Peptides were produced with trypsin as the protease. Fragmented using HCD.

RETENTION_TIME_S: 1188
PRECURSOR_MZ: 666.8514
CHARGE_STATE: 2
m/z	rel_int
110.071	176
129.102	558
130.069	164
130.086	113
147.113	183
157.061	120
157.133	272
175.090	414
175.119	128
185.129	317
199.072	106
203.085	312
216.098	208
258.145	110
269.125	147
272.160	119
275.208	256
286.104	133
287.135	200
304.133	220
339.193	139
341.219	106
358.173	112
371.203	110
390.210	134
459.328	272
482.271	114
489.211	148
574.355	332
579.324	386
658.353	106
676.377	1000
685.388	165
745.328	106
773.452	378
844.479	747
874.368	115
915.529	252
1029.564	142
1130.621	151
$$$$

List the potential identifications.
MATNAAAQN[+0.9840]AIKK [near certain, 99%]

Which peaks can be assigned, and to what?
129.102 → y1-18
130.086 → y1-17
147.113 → y1
157.133 → int AI-28
175.090 → a2
185.129 → int AI
203.085 → b2
216.098 → int TN
269.125 → int ATN-18
275.208 → y2
287.135 → int ATN
304.133 → b3
358.173 → int ATNA
459.328 → y4
489.211 → b5
574.355 → y5
685.388 → y6-17
773.452 → y7
844.479 → y8
874.368 → b9
915.529 → y9
1029.564 → y10
1130.621 → y11

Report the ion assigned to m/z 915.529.
m/z 915.529, ion y9, the last 9 residues (AAAQNAIKK), charge 1+.